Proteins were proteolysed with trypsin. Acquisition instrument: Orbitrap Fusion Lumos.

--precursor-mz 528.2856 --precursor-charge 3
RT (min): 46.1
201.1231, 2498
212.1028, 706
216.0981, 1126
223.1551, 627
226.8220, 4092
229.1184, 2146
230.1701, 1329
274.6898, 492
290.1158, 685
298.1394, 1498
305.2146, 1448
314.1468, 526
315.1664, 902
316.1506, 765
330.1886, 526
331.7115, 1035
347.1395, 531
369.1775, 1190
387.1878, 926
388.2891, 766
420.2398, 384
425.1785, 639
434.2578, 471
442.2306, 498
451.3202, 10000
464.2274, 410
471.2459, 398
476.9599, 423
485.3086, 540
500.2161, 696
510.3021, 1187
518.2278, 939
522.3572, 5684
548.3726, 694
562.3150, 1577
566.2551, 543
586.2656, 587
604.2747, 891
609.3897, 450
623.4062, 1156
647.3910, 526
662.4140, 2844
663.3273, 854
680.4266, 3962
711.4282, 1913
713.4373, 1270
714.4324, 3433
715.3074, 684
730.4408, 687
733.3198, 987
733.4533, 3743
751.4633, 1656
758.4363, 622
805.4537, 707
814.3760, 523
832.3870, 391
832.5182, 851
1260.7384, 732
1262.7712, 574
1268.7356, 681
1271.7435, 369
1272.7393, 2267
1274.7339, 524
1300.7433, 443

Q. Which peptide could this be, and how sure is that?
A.
* VESAMSQVAGTAK[TMTpro]	0.99

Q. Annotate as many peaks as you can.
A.
451.3202,y1
522.3572,y2
623.4062,y3
680.4266,y4
751.4633,y5
229.1184,b2
316.1506,b3
387.1878,b4
518.2278,b5
733.3198,b7
832.3870,b8
662.4140,y4-H2O
331.7115,y4-H2O++
733.4533,y5-H2O
832.5182,y6-H2O
298.1394,b3-H2O
369.1775,b4-H2O
500.2161,b5-H2O
715.3074,b7-H2O
814.3760,b8-H2O
201.1231,a2
216.0981,int. SQ
290.1158,int. SAM
315.1664,int. SQV
347.1395,int. MSQ
305.2146,whole tag

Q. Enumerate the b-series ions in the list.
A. b2, b3, b4, b5, b7 and b8.

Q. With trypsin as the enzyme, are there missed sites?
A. No missed sites.